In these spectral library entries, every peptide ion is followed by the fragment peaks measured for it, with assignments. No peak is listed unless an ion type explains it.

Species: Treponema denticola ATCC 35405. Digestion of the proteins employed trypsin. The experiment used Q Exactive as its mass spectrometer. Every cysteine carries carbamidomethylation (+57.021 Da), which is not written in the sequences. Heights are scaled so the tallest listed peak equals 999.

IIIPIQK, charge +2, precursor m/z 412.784
129.102  222 y1-H2O+
130.086  72 y1-NH3+
147.113  84 y1+
183.149  313 internal IP-CO
199.180  999 a2+
211.144  312 internal IP
227.175  375 b2+
242.150  66 internal IQ
243.157  46 y4++
257.161  302 y2-H2O+
258.145  492 y2-NH3+
275.171  331 y2+
324.228  58 internal IIP
339.202  343 internal PIQ
388.255  108 y3+
452.287  65 internal IPIQ
467.296  28 y4-H2O+
468.284  35 y4-NH3+
485.308  689 y4+
598.393  248 y5+
Confidence: 99%

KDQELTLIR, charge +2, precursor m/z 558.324
175.119  842 y1+
226.118  187 b2-H2O+
271.176  203 y2-NH3+
401.287  225 y3+
502.336  300 y4+
615.420  464 y5+
744.463  332 y6+
855.493  203 y7-NH3+
987.546  999 y8+
Confidence: 99%